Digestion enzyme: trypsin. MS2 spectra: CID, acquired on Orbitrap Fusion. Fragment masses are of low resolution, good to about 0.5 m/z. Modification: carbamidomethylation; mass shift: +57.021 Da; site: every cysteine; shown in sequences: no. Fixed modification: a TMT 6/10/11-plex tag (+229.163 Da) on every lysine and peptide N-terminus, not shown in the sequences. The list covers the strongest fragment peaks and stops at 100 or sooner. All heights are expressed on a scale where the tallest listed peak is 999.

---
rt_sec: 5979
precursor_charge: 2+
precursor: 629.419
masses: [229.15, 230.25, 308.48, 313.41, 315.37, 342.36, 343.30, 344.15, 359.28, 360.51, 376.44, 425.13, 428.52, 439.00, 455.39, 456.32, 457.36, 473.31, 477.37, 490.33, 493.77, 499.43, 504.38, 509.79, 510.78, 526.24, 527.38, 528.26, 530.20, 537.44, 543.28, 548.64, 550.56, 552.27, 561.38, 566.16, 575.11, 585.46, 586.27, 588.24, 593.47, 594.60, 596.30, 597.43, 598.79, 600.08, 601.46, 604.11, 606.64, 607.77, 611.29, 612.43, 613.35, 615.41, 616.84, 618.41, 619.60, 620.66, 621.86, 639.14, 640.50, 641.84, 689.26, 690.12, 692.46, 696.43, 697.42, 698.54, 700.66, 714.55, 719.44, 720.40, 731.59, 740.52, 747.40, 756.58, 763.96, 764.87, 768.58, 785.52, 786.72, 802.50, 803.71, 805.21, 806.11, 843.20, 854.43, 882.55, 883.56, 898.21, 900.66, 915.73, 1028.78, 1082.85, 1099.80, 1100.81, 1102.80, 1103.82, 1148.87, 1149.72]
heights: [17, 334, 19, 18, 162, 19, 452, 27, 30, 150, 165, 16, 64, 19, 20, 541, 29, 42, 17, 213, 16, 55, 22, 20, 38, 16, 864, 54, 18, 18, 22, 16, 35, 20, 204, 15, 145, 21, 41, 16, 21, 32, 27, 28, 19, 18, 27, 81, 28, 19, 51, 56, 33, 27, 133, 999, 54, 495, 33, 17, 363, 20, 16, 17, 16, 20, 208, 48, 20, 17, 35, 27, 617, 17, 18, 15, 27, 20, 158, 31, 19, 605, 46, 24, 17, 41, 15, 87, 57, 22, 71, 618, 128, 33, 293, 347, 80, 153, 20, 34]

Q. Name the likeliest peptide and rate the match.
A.
  LLALGANK 99%

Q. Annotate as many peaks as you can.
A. a1 = 315.37; b1 = 343.30; y1-17 = 359.28; y1 = 376.44; a2 = 428.52; b2 = 456.32; b2 M+1 = 457.36; y2-17 = 473.31; y2 = 490.33; a3 = 499.43; b3 = 527.38; b3 M+1 = 528.26; y3-18 = 543.28; y3 = 561.38; y4-17 = 601.46; y4 = 618.41; y4 M+1 = 619.60; p-18(2+) = 620.66; b4 = 640.50; b5 = 697.42; b5 M+1 = 698.54; y5 = 731.59; b6 = 768.58; y6-17 = 785.52; y6 = 802.50; b7 = 882.55; b7 M+1 = 883.56; y7 = 915.73

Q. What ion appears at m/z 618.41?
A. The ion y4 accounts for m/z 618.41: the last 4 residues (GANK), charge 1+.

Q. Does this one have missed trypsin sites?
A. Missed sites: 0.

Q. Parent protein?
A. HECT-type E3 ubiquitin transferase (PAPYR_297, A0ABQ8V1V1), residues 41 to 48.